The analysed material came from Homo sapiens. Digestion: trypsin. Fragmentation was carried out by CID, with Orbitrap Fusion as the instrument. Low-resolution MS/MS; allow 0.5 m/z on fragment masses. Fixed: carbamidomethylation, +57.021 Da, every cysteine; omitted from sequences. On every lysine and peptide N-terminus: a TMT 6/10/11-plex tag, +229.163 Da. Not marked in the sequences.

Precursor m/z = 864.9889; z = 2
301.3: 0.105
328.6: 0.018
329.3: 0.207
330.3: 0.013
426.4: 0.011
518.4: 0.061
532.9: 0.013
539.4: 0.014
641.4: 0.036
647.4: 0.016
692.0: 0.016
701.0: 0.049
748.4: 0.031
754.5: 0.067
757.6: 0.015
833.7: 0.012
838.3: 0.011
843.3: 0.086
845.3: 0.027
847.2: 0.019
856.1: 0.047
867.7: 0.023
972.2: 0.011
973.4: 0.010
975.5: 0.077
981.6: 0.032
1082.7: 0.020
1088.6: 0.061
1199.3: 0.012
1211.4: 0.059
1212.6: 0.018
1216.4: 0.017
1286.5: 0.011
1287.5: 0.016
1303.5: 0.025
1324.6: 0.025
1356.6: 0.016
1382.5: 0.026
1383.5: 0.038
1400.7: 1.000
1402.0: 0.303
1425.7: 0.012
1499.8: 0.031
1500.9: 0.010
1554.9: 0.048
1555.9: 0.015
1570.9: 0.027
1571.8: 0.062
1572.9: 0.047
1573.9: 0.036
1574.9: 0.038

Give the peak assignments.
y4 518.4
y5 +E 647.4
y6 +T 748.4
y8 +LN 975.5
y9 +L 1088.6
y12 +PSQ 1400.7
y12^2+ 701.0
b1 +V 329.3
b4 +PSQ 641.4
b5 +L 754.5
b6 +L 867.7
b7 +N 981.6
b12 1554.9
a1 301.3
parent-H2O^2+ 856.1
b12 isotope 1555.9

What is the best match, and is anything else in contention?
VPSQLLNTELTER - 99%